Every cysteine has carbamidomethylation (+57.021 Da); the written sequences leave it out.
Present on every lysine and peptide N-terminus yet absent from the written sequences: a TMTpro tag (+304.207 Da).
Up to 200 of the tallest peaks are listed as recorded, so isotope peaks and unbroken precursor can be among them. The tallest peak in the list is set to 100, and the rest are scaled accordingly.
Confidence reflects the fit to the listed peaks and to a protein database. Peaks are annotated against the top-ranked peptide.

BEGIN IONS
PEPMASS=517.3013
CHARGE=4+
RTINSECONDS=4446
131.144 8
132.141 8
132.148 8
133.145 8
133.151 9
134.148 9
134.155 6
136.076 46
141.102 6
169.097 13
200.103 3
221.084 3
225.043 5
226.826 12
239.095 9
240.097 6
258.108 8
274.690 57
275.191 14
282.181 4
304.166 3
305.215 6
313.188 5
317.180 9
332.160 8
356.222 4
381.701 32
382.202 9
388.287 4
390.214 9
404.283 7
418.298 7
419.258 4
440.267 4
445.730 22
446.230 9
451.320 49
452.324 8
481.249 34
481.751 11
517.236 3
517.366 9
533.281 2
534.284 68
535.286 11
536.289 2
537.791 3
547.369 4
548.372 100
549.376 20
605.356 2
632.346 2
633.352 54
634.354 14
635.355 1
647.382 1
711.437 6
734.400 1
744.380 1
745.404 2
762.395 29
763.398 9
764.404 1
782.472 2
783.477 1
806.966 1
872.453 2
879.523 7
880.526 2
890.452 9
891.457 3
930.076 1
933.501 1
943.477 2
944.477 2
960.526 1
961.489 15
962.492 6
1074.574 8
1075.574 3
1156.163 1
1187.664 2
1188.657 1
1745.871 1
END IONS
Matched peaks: y1 = 451.320, y2 = 548.372, y2(2+) = 274.690, y3 = 711.437, y3(2+) = 356.222, y4 = 782.472, y5 = 879.523, y5(2+) = 440.267, b2 = 419.258, b3 = 534.284, b4 = 633.352, b5 = 762.395, b6 = 890.452, b7 = 961.489, b8 = 1074.574, b9 = 1187.664, b5-H2O = 744.380, b7-H2O = 943.477, a4 = 605.356, a5 = 734.400, a7 = 933.501, internal-PA-CO = 141.102, internal-PA = 169.097, internal-QA = 200.103, internal-EQ-H2O = 240.097, internal-EQ = 258.108, internal-LPA = 282.181, internal-QAL = 313.188, internal-PAY = 332.160, Y immonium = 136.076, intact tag = 305.215, reporter ion = 131.144, reporter ion = 132.141, reporter ion = 132.148, reporter ion = 133.145, reporter ion = 133.151, reporter ion = 134.148, reporter ion = 134.155, y2(2+) iso1 = 275.191, y1 iso1 = 452.324, b3 iso1 = 535.286, b3 iso2 = 536.289, y2 iso1 = 549.376, b4 iso1 = 634.354, b4 iso2 = 635.355, b5 iso1 = 763.398, b5 iso2 = 764.404, y4 iso1 = 783.477, y5 iso1 = 880.526, b6 iso1 = 891.457, b7 iso1 = 962.492, b8 iso1 = 1075.574, b9 iso1 = 1188.657
Best candidate: GGDVEQALLPAYPK (confidence 99%)
Elemental formula: C82[13C]14H154N18[15N]4O27 | Calculated monoisotopic mass: 2065.1705 Da | Precursor error: +2.7 ppm | Bonds covered: 12 of 13 | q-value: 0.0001 | Observed mass: 2065.176 Da | Residues whose order the peaks leave open: G1-G2

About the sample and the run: Digestion protease: trypsin. Instrument = Orbitrap Fusion Lumos.